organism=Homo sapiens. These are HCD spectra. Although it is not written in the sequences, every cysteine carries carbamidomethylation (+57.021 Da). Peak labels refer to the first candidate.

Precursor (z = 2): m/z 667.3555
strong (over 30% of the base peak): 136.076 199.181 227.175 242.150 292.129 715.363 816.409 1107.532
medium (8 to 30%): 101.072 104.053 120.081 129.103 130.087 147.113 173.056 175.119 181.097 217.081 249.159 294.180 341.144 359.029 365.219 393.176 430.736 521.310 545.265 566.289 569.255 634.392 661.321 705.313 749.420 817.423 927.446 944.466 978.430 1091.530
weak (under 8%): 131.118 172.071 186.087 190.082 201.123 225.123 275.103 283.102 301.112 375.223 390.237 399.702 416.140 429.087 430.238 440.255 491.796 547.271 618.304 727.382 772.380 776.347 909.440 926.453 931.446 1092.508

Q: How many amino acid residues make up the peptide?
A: Residues: 12.

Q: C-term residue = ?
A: The residue is lysine (K).

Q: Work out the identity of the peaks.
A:
147.113  y1
375.223  y3
547.271  y5
618.304  y6
715.363  y7
816.409  y8
944.466  y9
1107.532  y10
227.175  b2
390.237  b3
129.103  y1-H2O
130.087  y1-NH3
399.702  y8-H2O^2
926.453  y9-H2O
927.446  y9-NH3
545.265  y10-H2O^2
199.181  a2
173.056  internal GD
292.129  internal YQ
341.144  internal PAGD
393.176  internal YQT
569.255  internal PAGDLD
101.072  imm Q
136.076  imm Y

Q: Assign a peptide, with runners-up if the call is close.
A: LLYQTPAGDLDK
Reliability: confident, 99%

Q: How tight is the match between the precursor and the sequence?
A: That is an error of +2.9 ppm, since the calculated m/z is 667.3535.

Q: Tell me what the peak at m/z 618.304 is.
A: The signal at m/z 618.304 is annotated y6: the last 6 residues (AGDLDK), charge 1+.